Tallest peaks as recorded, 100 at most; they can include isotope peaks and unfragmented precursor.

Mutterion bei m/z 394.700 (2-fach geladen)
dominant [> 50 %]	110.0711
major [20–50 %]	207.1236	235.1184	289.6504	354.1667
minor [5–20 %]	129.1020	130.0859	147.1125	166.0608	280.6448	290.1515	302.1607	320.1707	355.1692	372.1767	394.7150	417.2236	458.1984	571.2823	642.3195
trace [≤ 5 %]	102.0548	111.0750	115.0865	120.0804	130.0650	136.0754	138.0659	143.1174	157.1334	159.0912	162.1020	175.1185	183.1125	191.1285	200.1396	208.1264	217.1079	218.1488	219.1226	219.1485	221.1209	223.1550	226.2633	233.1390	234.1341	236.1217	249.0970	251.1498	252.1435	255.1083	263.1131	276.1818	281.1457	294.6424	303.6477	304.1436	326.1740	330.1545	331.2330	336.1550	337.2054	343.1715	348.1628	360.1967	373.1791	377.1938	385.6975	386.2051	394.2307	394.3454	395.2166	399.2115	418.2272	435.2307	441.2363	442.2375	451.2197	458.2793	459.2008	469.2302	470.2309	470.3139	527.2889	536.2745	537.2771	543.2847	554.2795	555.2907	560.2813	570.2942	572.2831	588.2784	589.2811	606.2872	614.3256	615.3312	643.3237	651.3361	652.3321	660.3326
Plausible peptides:
1. HPHAGNR | 0.90
Modified residues: none
Chemical formula: C32H49N15O9
Calculated mass: 787.3838 Da
Intensity explained: 54%
Bonds covered: 4 of 6
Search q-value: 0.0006
Protein's organism: Homo sapiens
Peak assignments:
- 110.0711: H immonium
- 235.1184: b2
- 354.1667: b3-H2O
- 207.1236: a2
- 417.2236: y4
- 372.1767: b3
- 355.1692: b3-H2O iso1
- 326.1740: y6++
- 236.1217: b2 iso1
- 111.0750: H immonium iso1
- 418.2272: y4 iso1
- 651.3361: y6
- 217.1079: b2-H2O
- 208.1264: a2 iso1
- 399.2115: y4-H2O
- 554.2795: y5
- 373.1791: b3 iso1
- 175.1185: y1
- 385.6975: precursor-H2O++

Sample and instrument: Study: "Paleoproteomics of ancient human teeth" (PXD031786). The material is from Homo sapiens. Conditions of this sample: material: ancient tooth. Proteins were digested with trypsin. The mass spectrometer used for acquisition was Orbitrap Exploris 480.